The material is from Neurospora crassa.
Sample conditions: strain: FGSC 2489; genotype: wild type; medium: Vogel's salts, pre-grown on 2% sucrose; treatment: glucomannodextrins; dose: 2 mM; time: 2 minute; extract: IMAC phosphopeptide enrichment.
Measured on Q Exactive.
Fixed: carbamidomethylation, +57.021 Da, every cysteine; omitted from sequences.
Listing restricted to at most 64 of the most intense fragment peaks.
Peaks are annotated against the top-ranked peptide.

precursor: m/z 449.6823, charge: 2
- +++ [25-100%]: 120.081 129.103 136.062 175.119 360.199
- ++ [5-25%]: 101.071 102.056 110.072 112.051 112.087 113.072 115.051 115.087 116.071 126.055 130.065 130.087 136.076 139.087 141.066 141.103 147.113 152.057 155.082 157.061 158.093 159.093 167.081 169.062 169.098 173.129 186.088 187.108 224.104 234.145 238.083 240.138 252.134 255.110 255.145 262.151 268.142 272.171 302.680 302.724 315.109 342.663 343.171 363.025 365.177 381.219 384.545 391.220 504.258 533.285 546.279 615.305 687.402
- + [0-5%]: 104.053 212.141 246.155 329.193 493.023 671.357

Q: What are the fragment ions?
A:
175.119 y1
360.199 y3
158.093 a2
112.087 immonium R-NH3
546.279 y4
615.305 y5-H3PO4
186.088 b2
169.062 b2-NH3
101.071 immonium Q
343.171 y3-NH3
255.110 b3-H3PO4
159.093 immonium W
365.177 y6-H3PO4++

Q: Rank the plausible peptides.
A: ANS[Phospho]WGQR (99%)

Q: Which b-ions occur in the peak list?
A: b2.

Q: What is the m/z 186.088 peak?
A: The ion observed at m/z 186.088 is b2. It represents the first 2 residues (AN), charge 1+.

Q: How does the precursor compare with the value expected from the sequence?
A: The error is +0.7 ppm relative to the theoretical m/z of 449.6820.